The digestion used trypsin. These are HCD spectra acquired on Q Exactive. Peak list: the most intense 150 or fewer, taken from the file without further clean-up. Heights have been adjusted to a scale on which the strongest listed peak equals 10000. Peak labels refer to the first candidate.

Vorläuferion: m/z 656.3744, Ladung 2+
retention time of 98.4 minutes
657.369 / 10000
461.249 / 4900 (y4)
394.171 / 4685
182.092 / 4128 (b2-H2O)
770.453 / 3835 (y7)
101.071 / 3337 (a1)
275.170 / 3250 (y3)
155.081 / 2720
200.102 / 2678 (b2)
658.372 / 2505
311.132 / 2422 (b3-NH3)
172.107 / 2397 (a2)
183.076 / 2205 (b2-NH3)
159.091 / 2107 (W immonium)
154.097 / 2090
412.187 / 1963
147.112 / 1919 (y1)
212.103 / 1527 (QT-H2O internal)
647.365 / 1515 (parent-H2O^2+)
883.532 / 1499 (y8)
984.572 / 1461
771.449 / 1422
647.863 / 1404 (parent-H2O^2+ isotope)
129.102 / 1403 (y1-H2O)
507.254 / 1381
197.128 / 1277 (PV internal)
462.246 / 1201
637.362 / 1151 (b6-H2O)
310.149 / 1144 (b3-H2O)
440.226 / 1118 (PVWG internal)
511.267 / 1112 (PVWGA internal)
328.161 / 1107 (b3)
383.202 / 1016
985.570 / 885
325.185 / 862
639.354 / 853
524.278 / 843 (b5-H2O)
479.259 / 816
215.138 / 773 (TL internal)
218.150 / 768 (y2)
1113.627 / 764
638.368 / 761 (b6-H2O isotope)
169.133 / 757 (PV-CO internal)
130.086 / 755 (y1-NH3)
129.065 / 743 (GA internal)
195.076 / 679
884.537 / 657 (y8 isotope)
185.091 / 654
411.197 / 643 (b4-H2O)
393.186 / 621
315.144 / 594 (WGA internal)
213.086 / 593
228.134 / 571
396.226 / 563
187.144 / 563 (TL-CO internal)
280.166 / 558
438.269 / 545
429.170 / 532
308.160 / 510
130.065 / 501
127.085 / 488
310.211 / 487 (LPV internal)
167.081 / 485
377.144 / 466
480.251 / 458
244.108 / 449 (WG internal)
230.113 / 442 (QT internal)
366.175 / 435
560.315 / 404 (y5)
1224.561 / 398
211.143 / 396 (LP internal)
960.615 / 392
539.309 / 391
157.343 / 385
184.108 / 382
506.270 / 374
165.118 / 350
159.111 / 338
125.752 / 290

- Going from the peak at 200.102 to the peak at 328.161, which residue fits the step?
  The gap amounts to 128.059; the matching residue is glutamine (Q) at residue mass 128.059.

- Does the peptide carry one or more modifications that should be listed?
  None.

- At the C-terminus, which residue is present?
  K, lysine.

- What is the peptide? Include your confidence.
  1. QAQTLLPVWGAK | confident, 99%